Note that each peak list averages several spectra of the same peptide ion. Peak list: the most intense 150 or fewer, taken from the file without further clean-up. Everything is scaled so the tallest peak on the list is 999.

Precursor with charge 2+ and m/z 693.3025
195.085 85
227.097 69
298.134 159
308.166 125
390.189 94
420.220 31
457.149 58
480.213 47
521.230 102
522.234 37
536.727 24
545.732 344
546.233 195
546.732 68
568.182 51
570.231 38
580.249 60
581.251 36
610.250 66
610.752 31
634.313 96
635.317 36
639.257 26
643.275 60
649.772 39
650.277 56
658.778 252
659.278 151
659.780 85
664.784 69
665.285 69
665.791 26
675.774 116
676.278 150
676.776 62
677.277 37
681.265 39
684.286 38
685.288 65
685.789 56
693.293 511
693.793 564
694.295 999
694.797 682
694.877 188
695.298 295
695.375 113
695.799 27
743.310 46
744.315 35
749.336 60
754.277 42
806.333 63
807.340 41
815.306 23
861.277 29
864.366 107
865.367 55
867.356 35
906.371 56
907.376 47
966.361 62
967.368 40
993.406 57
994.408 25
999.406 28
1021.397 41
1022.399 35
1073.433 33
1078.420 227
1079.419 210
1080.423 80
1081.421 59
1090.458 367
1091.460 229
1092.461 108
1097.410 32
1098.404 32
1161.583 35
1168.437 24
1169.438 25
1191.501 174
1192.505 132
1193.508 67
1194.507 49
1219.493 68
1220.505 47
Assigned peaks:
* 420.220 = y4
* 580.249 = y5 +C[Carbamidomethyl]
* 743.310 = y6 +Y
* 906.371 = y7 +Y
* 1021.397 = y8 +D
* 1078.420 = y9 +G
* 1191.501 = y10 +L
* 664.784 = y11^2 +H
* 195.085 = b2 +GH
* 308.166 = b3 +L
* 480.213 = b5 +GD
* 643.275 = b6 +Y
* 806.333 = b7 +Y
* 966.361 = b8 +C[Carbamidomethyl]
* 1097.410 = b9 +M
* 1168.437 = b10 +A
* 684.286 = precursor-H2O^2
* 693.293 = precursor^2
* 581.251 = y5 isotope
* 665.285 = y11^2 isotope
* 665.791 = y11^2 2nd isotope
* 693.793 = precursor^2 isotope
* 744.315 = y6 isotope
* 807.340 = b7 isotope
* 907.376 = y7 isotope
* 967.368 = b8 isotope
* 1022.399 = y8 isotope
* 1079.419 = y9 isotope
* 1080.423 = y9 2nd isotope
* 1081.421 = y9 3rd isotope
* 1098.404 = b9 isotope
* 1169.438 = b10 isotope
* 1192.505 = y10 isotope
* 1193.508 = y10 2nd isotope
* 1194.507 = y10 3rd isotope
Sequence: GHLGDYYC[Carbamidomethyl]MAAK
How sure: 0.99
Modifications: carbamidomethylation on C8
Formula: C60H88N16O18S2
Order taken from the database: A11-K12

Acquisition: The biological material was derived from Zea mays. MS/MS fragmentation: CID.